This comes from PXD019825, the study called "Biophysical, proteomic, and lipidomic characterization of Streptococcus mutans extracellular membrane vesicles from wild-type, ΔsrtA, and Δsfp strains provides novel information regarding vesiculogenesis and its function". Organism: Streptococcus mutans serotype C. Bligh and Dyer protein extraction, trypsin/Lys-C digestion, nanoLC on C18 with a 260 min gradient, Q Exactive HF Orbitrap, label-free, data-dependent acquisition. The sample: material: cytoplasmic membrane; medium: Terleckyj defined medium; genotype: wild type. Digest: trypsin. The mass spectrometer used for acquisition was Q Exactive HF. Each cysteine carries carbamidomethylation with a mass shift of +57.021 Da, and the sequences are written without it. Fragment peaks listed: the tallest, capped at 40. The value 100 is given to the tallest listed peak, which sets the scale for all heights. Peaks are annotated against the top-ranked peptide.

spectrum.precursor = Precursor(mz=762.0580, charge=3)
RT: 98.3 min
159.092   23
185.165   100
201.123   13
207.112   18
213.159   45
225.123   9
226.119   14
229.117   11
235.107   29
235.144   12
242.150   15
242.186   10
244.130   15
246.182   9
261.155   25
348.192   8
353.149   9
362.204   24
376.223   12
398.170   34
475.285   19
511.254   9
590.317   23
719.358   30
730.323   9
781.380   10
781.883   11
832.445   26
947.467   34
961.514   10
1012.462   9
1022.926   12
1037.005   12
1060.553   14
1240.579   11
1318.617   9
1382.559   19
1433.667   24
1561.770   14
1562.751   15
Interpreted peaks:
a2: 185.165
LD-CO internal: 201.123
YA-CO internal: 207.112
b2: 213.159
LD internal: 229.117
YA internal: 235.107
LK internal: 242.186
y2-NH3: 244.130
y2: 261.155
AYL internal: 348.192
y3: 362.204
b3: 376.223
YAY internal: 398.170
y4: 475.285
YAYL internal: 511.254
y5: 590.317
y6: 719.358
y13^2: 781.380
y13^2 M+1: 781.883
y7: 832.445
y8: 947.467
y9: 1060.553
y11: 1318.617
y12: 1433.667
y13: 1561.770
Matches:
#1 LVYAYLKDEELDLEDLTNK [0.99]
Modifications: none
Elemental formula: C103H162N22O36
Theoretical neutral mass: 2283.1522 Da
Backbone bonds with an ion: 13 of 18
From protein: Cysteine desulfurase (IGS65_006575, A0AAX1K0X7)
Location: 140-158
Residues the ladder does not order: L1-V2, A4-L6, N18-K19